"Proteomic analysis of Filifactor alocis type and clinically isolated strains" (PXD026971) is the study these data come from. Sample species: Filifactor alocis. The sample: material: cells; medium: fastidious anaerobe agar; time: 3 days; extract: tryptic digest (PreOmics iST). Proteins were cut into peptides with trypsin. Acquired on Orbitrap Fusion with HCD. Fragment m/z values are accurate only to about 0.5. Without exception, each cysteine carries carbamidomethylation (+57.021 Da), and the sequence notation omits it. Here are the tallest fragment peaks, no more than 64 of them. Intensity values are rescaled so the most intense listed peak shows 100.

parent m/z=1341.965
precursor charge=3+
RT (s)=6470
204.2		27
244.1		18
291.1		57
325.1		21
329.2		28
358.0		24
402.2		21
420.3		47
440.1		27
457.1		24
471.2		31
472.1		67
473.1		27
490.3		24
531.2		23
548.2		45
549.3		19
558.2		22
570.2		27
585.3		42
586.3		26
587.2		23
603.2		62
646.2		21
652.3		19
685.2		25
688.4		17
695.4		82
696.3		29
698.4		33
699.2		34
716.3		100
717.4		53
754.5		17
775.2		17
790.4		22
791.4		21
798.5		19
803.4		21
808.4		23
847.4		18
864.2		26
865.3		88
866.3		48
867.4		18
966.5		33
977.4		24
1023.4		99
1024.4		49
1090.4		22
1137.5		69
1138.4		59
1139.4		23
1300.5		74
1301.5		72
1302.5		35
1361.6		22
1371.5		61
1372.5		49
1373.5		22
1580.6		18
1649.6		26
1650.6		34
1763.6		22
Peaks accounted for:
716.3 b6
1023.4 y10
865.3 y8
695.4 y6
1300.5 y12
1301.5 y12 13C
1137.5 y11
472.1 b4-H2O
603.2 b5
1371.5 y13
1138.4 y11 13C
291.1 y3
717.4 b6 13C
1372.5 y13 13C
866.3 y8 13C
420.3 y4
548.2 y5
585.3 b5-H2O
966.5 y9
698.4 b6-H2O
696.3 y6 13C
473.1 b4-H2O 13C
204.2 y2
1649.6 y15
490.3 b4
808.4 y7
531.2 y5-NH3
790.4 y7-H2O or b14^2
1361.6 b12
402.2 y4-H2O or b7^2
325.1 b3-H2O
803.4 b7
549.3 y5 13C
847.4 y8-H2O
244.1 b2
1580.6 b28^2
688.4 a6
Peptide matches:
1. ENVM(ox)LISQDEADFAIIQNDVLDYAYNGTGLFQESGK - confident
Theoretical neutral mass: 4022.8732 Da
Backbone bonds with an ion: 19 of 35
Protein match: TRAP transporter solute receptor, TAXI family (HMPREF0389_00704, D6GPT1)
Neutral mass: 4022.873 Da